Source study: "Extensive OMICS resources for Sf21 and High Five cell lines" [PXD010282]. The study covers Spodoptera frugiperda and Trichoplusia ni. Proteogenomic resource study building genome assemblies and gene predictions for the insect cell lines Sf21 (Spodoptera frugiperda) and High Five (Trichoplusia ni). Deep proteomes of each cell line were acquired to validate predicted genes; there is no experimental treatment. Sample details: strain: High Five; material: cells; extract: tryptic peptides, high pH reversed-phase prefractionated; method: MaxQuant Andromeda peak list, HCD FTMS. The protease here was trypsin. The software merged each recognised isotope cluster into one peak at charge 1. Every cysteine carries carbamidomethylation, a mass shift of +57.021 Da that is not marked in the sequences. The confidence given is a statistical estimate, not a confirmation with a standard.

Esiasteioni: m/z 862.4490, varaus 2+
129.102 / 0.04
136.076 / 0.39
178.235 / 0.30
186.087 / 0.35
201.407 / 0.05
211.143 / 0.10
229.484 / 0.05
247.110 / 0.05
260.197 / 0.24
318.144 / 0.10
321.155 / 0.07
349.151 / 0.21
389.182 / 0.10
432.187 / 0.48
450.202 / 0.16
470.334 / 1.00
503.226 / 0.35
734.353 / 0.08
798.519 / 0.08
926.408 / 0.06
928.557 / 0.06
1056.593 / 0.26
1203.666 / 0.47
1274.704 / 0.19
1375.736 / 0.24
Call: [Carbamyl]-AAYTAFEETNLPILK - 0.90
Modifications: carbamylation on the N-terminus
Formula: C79H122N18O25
Calculated monoisotopic mass: 1722.8829 Da
Mass error: +0.3 ppm
Share of listed intensity explained: 85%
Bond coverage: 8 of 14
From protein: Coiled-coil domain-containing protein 124 isoform X1 (LOC113496669, A0A7E5VU16)
Residues: 167-181
Residues whose order the peaks leave open: A1-A2, T9-L11, P12-I13, L14-K15
Ions assigned: 260.20: y2 +LK; 470.33: y4 +PI; 798.52: y7 +TNL; 1056.59: y9 +EE; 1203.67: y10 +F; 1274.70: y11 +A; 1375.74: y12 +T; 186.09: b2 +[Carbamyl]-AA; 349.15: b3 +Y; 450.20: b4 +T; 129.10: y1-H2O; 432.19: b4-H2O; 503.23: b5-H2O; 321.16: a3; 211.14: internal LP; 136.08: imm. Y